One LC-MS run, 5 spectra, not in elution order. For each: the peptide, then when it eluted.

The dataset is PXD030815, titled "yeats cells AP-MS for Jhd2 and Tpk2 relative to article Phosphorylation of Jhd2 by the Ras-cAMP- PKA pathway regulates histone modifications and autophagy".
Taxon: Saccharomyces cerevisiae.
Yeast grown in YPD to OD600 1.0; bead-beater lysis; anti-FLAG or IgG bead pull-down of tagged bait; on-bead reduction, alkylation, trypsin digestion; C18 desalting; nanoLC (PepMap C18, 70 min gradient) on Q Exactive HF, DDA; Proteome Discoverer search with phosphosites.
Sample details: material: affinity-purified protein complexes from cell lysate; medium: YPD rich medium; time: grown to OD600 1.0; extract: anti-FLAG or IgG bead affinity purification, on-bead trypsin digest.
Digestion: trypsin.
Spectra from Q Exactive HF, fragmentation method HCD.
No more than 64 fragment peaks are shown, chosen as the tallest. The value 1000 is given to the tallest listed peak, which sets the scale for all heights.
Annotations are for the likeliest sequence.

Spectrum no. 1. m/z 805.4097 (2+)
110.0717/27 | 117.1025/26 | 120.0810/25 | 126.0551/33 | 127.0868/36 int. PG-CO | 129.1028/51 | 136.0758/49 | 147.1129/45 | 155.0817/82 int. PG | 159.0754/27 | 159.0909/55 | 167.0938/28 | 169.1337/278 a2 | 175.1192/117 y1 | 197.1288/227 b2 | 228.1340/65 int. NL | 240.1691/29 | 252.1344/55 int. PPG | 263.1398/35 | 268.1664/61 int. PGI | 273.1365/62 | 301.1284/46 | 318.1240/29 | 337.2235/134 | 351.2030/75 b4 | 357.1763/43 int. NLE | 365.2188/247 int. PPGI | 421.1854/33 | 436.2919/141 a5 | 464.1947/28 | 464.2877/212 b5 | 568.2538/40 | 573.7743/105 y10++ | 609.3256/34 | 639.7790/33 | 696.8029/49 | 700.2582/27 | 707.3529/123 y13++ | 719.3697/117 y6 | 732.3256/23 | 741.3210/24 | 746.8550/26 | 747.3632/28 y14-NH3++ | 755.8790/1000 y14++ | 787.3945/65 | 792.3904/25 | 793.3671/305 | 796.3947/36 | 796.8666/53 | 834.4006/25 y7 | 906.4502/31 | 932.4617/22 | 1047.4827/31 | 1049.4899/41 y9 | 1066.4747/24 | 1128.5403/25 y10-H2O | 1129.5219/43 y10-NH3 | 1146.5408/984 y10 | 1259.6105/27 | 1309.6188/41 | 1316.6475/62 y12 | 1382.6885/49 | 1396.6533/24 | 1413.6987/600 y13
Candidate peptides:
1. VPPGIPTNDTSNLER (confidence 0.99)
RT (min): 17.9

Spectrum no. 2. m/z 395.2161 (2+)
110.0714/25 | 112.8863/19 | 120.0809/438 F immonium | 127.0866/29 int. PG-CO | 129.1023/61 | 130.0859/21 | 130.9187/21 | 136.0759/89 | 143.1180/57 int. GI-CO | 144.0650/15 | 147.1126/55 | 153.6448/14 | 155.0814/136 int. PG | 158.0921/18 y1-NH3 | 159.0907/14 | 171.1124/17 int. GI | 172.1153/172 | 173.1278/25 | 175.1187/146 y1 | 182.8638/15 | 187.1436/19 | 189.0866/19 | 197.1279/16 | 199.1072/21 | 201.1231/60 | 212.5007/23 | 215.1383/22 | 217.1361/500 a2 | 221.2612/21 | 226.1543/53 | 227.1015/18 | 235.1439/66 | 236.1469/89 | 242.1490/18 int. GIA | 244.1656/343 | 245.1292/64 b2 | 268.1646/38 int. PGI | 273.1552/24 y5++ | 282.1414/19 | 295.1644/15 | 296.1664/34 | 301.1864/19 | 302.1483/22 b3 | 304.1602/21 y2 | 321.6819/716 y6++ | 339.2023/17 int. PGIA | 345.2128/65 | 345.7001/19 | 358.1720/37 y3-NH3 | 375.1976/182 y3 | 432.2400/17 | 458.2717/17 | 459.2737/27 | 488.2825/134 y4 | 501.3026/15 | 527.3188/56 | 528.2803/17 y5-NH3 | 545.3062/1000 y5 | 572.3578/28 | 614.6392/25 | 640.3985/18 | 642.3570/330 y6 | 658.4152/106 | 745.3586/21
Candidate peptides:
1. FPGIAER (confidence 0.99)
RT (min): 12.9

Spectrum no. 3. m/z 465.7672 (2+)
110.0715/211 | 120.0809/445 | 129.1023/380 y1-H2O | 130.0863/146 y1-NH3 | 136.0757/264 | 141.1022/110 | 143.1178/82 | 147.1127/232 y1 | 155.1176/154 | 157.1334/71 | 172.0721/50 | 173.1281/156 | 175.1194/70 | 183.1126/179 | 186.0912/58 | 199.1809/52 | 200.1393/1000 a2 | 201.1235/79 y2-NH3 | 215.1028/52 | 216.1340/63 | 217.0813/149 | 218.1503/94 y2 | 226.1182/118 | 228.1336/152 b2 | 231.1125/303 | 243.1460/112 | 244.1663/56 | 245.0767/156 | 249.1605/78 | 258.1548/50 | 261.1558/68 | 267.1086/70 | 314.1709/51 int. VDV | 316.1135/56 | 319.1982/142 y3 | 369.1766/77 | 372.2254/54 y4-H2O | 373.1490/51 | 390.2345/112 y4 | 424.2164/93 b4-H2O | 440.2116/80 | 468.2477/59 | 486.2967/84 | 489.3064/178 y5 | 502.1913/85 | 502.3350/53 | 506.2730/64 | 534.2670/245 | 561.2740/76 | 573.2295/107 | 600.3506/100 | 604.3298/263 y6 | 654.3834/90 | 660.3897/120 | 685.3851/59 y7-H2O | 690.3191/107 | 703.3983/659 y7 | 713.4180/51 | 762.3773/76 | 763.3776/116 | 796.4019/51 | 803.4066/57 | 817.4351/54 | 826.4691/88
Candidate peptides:
1. NIVDVATAK (confidence 0.99)
RT (min): 12.9

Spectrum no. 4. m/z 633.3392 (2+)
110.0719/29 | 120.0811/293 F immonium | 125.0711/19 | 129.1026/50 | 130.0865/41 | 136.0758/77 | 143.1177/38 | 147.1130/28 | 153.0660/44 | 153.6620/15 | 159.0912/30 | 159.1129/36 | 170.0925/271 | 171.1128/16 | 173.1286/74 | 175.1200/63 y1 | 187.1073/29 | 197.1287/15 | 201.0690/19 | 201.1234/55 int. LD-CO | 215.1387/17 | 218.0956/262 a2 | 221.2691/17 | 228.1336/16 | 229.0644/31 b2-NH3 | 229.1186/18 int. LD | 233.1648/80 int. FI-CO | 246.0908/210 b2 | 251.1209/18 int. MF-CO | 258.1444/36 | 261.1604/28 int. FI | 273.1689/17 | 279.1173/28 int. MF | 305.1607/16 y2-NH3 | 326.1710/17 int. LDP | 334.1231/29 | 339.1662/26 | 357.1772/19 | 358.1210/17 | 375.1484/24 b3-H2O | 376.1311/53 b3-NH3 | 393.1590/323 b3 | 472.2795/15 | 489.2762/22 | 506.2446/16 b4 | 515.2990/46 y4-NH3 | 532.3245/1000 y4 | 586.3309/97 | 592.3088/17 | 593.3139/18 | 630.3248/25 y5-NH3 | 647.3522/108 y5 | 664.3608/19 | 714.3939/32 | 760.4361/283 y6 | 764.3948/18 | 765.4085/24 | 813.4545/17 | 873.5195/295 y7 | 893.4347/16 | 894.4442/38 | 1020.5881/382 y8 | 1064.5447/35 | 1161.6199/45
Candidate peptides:
1. NMFILDPIFR (confidence 0.99)
RT (min): 54.0

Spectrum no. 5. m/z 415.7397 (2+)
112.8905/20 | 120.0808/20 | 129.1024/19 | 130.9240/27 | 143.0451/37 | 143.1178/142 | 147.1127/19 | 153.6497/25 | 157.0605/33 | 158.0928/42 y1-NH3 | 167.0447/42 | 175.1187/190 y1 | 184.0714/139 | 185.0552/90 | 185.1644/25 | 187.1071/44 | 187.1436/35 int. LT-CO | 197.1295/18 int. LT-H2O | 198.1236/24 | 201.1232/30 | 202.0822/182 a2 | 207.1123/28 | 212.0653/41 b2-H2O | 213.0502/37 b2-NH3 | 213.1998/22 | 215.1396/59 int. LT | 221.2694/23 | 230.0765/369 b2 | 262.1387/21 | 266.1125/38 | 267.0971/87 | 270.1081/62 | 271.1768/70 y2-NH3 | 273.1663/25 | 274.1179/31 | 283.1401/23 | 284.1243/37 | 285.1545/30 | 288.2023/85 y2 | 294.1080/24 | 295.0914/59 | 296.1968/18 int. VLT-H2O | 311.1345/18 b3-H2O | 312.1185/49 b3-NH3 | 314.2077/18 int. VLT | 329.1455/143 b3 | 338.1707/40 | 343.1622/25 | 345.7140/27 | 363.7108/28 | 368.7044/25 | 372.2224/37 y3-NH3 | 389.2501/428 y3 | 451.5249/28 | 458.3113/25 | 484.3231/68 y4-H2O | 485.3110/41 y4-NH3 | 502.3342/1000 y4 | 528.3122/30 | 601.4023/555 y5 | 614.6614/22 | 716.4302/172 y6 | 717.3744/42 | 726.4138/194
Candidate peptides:
1. NDVLTIR (confidence 0.99)
RT (min): 13.3